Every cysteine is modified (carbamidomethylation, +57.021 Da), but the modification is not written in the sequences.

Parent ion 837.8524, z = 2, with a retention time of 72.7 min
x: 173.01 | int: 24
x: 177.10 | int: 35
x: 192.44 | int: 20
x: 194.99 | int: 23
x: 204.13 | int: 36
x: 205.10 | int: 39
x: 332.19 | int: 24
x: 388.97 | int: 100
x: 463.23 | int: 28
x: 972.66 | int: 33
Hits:
  GFENACNQQYMQGK (confidence 90%)
Precursor mass error: -1.4 ppm; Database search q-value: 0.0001; Measured neutral mass: 1673.690 Da
What each peak is: 177.10 -> a_2, 204.13 -> y_2, 205.10 -> b_2, 332.19 -> y_3, 463.23 -> y_4

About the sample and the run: Conditions of this sample: organism: Thalassiosira pseudonana; strain: CCMP1335; material: whole cells; treatment: zinc added (no cobalt); time: log phase; medium: EDTA-buffered trace metal seawater medium. Cleaved with trypsin. The experiment used Q Exactive as its mass spectrometer.